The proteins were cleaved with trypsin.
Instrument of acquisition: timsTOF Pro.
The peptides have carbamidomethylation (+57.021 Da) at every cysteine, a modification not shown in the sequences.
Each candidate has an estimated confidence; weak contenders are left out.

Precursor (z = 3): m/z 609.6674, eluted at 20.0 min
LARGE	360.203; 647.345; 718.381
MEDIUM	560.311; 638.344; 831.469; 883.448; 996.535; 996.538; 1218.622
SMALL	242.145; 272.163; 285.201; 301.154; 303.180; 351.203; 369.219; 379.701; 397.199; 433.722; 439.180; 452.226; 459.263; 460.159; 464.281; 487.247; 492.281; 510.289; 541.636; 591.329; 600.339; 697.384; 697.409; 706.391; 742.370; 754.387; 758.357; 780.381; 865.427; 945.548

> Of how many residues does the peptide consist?
18 residues long.

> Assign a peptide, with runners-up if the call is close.
EGPIIQSSALIASTVGQR 0.99

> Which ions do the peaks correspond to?
303.180 y2+ +QR | 360.203 y3+ +G | 459.263 y4+ +V | 560.311 y5+ +T | 647.345 y6+ +S | 718.381 y7+ +A | 831.469 y8+ +I | 510.289 b5+ | 638.344 b6+ +Q | 883.448 b9+ +SSA | 996.535 b10+ +L | 492.281 b5-H2O+ | 865.427 b9-H2O+

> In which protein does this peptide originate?
Chloride channel core (Amuc_0367, B2UN00), residues 148 to 165.

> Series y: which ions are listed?
y2, y3, y4, y5, y6, y7 and y8.

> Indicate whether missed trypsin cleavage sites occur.
No site was missed.